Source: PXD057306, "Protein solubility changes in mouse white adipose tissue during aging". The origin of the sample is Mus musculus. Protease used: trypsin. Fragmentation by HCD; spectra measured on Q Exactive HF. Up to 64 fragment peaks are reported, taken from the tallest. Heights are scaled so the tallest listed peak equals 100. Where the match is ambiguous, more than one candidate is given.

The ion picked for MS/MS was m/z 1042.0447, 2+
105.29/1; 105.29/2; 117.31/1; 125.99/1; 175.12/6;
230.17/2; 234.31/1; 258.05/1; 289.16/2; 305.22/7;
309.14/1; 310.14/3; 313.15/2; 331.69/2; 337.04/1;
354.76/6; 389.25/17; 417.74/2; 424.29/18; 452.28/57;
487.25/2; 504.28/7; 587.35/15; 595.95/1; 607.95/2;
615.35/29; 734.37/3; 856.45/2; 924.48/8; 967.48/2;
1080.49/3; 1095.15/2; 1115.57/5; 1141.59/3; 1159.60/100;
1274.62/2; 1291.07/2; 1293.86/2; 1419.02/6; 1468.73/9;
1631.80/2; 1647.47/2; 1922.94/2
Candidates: {"(+304.21)-FYPPDPSQLTEDITR": "99%"}
Modifications: a TMTpro tag on the N-terminus; Elemental formula: C88[13C]7H144N20[15N]2O30; Theoretical neutral mass: 2082.0594 Da; Mass error: +7.4 ppm; Matched intensity: 84%; Backbone bonds with an ion: 8 of 14; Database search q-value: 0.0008; Source protein: Band 4.1-like protein 2 (Epb41l2, O70318); Organism: Mus musculus; Residues the ladder does not order: P6-L9, T10-E11, I13-T14
Identified fragments: 1159.60 y10; 452.28 b1; 615.35 b2; 424.29 a1; 389.25 y3; 587.35 a2; 1468.73 y13; 924.48 b5; 305.22 cleaved tag; 504.28 y4; 175.12 y1; 734.37 y6; 1141.59 y10-18; 310.14 PPD internal; 1274.62 y11; 1631.80 y14; 487.25 y4-17; 313.15 PSQ internal